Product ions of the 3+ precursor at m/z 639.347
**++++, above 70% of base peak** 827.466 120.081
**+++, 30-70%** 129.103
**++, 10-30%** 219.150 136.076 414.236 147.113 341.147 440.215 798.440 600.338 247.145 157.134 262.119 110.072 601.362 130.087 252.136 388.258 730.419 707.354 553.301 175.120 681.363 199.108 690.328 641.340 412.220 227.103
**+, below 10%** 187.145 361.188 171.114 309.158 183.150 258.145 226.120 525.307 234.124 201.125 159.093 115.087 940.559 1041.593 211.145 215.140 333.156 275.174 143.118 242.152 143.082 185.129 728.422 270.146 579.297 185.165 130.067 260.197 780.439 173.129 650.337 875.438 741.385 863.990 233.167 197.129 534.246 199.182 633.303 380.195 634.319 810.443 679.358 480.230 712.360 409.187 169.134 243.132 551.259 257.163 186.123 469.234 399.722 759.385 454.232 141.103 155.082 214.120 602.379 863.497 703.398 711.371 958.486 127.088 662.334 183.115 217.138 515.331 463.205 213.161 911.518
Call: VFNFAAGPATLPENVLQK
Match probability: 99%
Alternatives: n/a
Elemental formula: C89H138N22O25; Bonds covered: 13 of 17; Precursor neutral mass: 1915.019 Da; Order not shown by the fragments: V1-F2, F4-A5, P8-A9, N14-V15
Ion assignments: internal-AA-CO at 115.087, imm. F at 120.081, internal-GP-CO at 127.088, y_1-H2O at 129.103, y_1-NH3 at 130.087, internal-AA at 143.082, y_1 at 147.113, internal-GP at 155.082, internal-LP-CO at 183.150, internal-VL-CO at 185.165, internal-NV-CO at 186.123, internal-TL-CO at 187.145, internal-TL-H2O at 197.129, internal-PE-CO at 199.108, internal-LP at 211.145, internal-VL at 213.161, internal-NV at 214.120, internal-TL at 215.140, a_2 at 219.150, internal-AGP at 226.120, internal-PE at 227.103, internal-FN-CO at 234.124, internal-LQ at 242.152, b_2 at 247.145, internal-PAT-H2O at 252.136, y_2-H2O at 257.163, y_2-NH3 at 258.145, internal-FN at 262.119, internal-PAT at 270.146, y_2 at 275.174, internal-NFA at 333.156, internal-PEN at 341.147, b_3 at 361.188, y_3 at 388.258, internal-FNF at 409.187, y_7^2 at 414.236, internal-PENV at 440.215, internal-LPEN at 454.232, internal-PENVL at 553.301, b_5 at 579.297, y_5 at 601.362, b_6-NH3 at 633.303, b_6 at 650.337, a_7 at 679.358, internal-PENVLQ at 681.363, b_7-NH3 at 690.328, b_7 at 707.354, y_6 at 730.419, y_7-NH3 at 810.443, y_7 at 827.466, b_9 at 875.438, y_8 at 940.559, b_10-H2O at 958.486, y_9 at 1041.593

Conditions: enzyme=trypsin. Fragmentation type: HCD.